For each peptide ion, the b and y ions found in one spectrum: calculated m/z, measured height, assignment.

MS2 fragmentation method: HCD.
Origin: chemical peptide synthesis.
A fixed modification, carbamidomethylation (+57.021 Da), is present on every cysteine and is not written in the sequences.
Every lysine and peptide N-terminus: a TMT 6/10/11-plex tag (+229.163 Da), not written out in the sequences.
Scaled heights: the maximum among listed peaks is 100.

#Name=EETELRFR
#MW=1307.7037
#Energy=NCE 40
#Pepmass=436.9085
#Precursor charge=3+
mz, INTENSITY [%], label
175.119, 27, y1
239.648, 4, y3(2+)
296.190, 100, y4(2+)
322.187, 21, y2
359.213, 19, b1
360.711, 2, y5(2+)
411.235, 11, y6(2+)
475.756, 6, y7(2+)
488.255, 17, b2
494.269, 3, b6(2+)
589.303, 8, b3
718.346, 8, b4

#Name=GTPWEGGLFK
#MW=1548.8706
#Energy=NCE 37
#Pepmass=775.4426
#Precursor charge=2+
mz, INTENSITY [%], label
287.192, 45, b1
376.276, 57, y1
388.239, 100, b2
485.292, 2, b3
523.344, 49, y2
581.827, 4, y8(2+)
632.350, 2, y9(2+)
636.428, 13, y3
671.371, 19, b4
693.450, 22, y4
750.471, 76, y5
800.414, 32, b5
857.435, 10, b6
879.514, 40, y6
914.457, 22, b7
1027.541, 17, b8
1065.593, 16, y7
1162.646, 59, y8
1174.609, 9, b9
1263.693, 4, y9

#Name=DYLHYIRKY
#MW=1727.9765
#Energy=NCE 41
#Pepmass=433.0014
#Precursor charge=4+
mz, INTENSITY [%], label
182.081, 2, y1
345.197, 100, b1
348.224, 2, y3(2+)
370.220, 3, y6(3+)
379.705, 3, b4(2+)
404.766, 19, y4(2+)
486.297, 27, y5(2+)
508.260, 65, b2
539.339, 11, y2
554.827, 16, y6(2+)
611.369, 3, y7(2+)
621.345, 27, b3
695.440, 1, y3
758.403, 3, b4
971.588, 1, y5